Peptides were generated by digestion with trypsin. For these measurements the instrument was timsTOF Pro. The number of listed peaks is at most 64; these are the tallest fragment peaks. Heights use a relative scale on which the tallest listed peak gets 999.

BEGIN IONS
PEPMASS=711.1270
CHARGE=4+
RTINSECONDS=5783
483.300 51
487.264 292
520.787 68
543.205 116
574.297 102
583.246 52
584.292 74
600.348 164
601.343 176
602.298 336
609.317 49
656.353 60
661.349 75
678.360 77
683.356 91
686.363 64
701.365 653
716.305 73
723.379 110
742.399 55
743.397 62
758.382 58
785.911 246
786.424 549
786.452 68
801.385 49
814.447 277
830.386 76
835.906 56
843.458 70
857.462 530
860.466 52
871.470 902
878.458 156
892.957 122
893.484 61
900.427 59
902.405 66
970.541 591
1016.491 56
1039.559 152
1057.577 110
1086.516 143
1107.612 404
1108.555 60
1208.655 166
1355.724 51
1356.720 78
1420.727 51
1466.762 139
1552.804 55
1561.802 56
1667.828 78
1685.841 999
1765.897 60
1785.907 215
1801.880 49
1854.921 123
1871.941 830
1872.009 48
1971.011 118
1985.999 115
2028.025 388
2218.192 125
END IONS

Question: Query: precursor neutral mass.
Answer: 2840.479 Da = 4 × (m/z − 1.00728).

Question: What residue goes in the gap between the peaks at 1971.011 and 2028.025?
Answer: Peak-to-peak difference 57.014; matches glycine (G), residue mass 57.021.

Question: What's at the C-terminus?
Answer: R, that is, arginine.

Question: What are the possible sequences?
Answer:
* KLGC(+71.04)EVLGVSVDSQFTHLAWINTPR, probability 99%

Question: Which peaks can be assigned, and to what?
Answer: 487.264 y4, 584.292 b5-H2O, 600.348 y5, 602.298 b5, 678.360 y11++, 683.356 b6-H2O, 701.365 b6, 742.399 y12++, 785.911 y13++, 786.424 y6, 786.452 a7, 814.447 b7, 857.462 y7, 871.470 b8, 892.957 y15++, 970.541 b9, 1039.559 b10-H2O, 1057.577 b10, 1107.612 y9, 1208.655 y10, 1355.724 y11, 1356.720 y11 isotope, 1466.762 y12-NH3, 1552.804 y13-H2O, 1667.828 y14-H2O, 1685.841 y14, 1854.921 b17-NH3, 1871.941 b17, 1971.011 y17, 2028.025 y18

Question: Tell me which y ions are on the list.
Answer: y4, y5, y6, y7, y9, y10, y11, y12, y13, y14, y15, y17 and y18.

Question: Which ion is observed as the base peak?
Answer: At m/z 1685.841: y14, corresponding to the last 14 residues (DSQFTHLAWINTPR), charge 1+.